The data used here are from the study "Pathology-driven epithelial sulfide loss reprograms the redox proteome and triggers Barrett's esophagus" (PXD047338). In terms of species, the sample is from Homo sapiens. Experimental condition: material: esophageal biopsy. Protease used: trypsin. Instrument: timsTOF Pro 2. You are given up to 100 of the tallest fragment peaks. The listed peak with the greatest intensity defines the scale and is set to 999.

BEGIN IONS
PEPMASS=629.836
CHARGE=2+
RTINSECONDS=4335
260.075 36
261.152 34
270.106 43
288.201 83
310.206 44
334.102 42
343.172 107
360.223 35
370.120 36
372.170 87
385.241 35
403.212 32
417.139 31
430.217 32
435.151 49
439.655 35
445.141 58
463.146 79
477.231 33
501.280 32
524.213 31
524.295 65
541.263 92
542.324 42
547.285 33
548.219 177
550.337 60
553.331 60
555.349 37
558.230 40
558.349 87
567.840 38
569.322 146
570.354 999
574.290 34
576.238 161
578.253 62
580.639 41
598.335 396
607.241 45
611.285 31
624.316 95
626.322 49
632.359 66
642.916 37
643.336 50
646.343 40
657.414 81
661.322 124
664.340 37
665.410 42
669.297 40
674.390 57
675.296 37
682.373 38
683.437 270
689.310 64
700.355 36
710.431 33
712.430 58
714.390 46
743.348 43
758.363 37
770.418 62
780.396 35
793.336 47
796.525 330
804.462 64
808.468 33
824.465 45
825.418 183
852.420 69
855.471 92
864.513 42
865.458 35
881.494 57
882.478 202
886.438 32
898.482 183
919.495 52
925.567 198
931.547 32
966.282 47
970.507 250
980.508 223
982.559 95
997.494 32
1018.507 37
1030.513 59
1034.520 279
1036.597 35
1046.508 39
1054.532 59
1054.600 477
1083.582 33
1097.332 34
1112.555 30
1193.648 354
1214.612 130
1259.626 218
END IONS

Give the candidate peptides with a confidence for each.
GM(+15.99)EELIPLVNK - 99%

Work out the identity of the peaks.
261.15: y2 | 270.11: b3-CH4SO | 334.10: b3 | 360.22: y3 | 372.17: internal-EEL | 435.15: a4 | 445.14: b4-H2O | 463.15: b4 | 553.33: y5-NH3 | 558.23: b5-H2O | 570.35: y5 | 576.24: b5 | 683.44: y6 | 689.31: b6 | 796.53: y7 | 925.57: y8 | 980.51: b9-H2O | 1036.60: y9-H2O | 1054.60: y9 | 1112.56: b10

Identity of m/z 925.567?
m/z 925.567 is assigned as y8, that is, the last 8 residues (ELIPLVNK), charge 1+.

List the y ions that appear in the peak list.
y2, y3, y5, y6, y7, y8 and y9.

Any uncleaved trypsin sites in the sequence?
It has none.

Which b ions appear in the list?
b3, b4, b5, b6 and b10.